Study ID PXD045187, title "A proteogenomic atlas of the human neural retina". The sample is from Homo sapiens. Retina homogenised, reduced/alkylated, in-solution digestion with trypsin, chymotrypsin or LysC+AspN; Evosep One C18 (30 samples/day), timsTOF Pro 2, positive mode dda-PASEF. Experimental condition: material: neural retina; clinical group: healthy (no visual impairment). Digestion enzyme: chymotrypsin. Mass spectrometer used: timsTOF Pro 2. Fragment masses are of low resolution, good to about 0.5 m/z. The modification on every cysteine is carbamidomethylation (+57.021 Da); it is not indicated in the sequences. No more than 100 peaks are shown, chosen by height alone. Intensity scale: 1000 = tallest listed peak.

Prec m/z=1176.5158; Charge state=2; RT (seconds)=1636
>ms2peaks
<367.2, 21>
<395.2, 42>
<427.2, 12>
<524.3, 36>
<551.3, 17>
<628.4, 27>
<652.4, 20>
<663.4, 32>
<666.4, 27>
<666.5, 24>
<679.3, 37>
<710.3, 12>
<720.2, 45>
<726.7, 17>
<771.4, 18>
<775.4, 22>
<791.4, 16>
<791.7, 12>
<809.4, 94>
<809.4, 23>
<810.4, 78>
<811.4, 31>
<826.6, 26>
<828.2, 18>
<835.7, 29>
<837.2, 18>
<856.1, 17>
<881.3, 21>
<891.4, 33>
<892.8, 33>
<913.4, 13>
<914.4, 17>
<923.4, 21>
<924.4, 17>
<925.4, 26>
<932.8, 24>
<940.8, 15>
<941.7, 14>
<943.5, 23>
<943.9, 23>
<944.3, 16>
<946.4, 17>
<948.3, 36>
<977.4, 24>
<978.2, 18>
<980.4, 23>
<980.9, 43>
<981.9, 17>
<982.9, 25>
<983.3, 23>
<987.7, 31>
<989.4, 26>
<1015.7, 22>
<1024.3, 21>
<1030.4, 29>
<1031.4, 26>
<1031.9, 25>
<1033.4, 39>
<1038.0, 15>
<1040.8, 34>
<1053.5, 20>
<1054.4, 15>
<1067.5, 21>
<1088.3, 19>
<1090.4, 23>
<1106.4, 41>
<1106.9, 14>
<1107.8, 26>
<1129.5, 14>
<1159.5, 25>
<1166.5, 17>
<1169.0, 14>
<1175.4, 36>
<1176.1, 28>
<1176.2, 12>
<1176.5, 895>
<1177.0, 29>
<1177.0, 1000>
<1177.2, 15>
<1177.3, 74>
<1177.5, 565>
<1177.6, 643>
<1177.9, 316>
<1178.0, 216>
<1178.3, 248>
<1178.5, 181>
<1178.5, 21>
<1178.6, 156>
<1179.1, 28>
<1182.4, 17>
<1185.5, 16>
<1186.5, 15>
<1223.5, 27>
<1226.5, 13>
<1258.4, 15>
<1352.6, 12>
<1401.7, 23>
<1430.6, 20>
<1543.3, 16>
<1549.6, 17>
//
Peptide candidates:
  SPSLEAAEQESGELDPGMEPAAH (0.90)
Chemical formula: C97H150N26O40S
Theoretical neutral mass: 2351.0223 Da
Intensity explained: 5%
Cleavages seen: 6 of 22
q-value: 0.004
Protein match: Microtubule-associated protein 1A (MAP1A, P78559)
Species: Homo sapiens
Peptide ends: one end was not made by the enzyme
Labelled peaks: 367.2 (b4-H2O); 395.2 (y4); 524.3 (y5); 628.4 (a7); 791.4 (y8-H2O); 809.4 (y8); 913.4 (b9); 1129.5 (b11); 1166.5 (y11); 1223.5 (y12)